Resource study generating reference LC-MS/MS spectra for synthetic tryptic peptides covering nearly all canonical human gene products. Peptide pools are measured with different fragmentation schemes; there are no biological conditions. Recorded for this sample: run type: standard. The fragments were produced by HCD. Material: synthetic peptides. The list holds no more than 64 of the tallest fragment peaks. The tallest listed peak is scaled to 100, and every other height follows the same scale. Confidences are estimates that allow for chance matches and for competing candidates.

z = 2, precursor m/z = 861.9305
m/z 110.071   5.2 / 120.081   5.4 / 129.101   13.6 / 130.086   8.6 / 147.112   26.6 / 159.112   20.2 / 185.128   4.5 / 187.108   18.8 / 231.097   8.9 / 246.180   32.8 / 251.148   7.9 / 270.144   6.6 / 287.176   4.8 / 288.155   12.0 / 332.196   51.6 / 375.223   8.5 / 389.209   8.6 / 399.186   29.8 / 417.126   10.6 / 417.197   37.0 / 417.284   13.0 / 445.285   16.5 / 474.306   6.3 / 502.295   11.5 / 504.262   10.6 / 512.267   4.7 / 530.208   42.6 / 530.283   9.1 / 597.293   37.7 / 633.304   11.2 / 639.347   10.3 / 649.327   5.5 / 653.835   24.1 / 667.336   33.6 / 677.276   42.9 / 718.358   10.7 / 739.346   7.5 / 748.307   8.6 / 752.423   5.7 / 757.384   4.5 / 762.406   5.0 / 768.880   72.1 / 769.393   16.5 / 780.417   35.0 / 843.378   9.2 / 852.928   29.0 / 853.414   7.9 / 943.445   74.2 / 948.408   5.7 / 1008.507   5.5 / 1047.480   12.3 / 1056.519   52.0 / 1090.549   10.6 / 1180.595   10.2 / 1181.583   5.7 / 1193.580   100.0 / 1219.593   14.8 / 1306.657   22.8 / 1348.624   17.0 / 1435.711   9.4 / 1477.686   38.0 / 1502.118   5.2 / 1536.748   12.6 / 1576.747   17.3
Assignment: SVTEIHLYFEEEVK (0.99)
Molecular formula: C79H119N17O26
Theoretical neutral mass: 1721.8512 Da
Precursor mass error: -2.8 ppm
Intensity explained: 76%
Backbone bonds with an ion: 11 of 13
Precursor neutral mass: 1721.846 Da
Order taken from the database: S1-V2, Y8-F9
Fragment assignments:
1193.580 → y9
943.445 → y7
768.880 → y12++
1056.519 → y8
1477.686 → b12
597.293 → y9++
417.197 → b4
780.417 → b7
667.336 → b6
246.180 → y2
399.186 → b4-H2O
852.928 → precursor-H2O++
147.112 → y1
653.835 → y10++
1306.657 → y10
159.112 → a2
187.108 → b2
1576.747 → b13
1348.624 → b11
1219.593 → b10
129.101 → y1-H2O
1536.748 → y12
288.155 → b3
633.304 → y5
718.358 → y11++
504.262 → y4
1090.549 → b9
639.347 → a6
1435.711 → y11
530.283 → b5
231.097 → internal-TE
130.086 → y1-NH3
375.223 → y3
853.414 → precursor-NH3++
251.148 → internal-IH
739.346 → b12++
270.144 → b3-H2O
752.423 → a7
649.327 → b6-H2O
120.081 → imm. F
110.071 → imm. H
762.406 → b7-H2O
512.267 → b5-H2O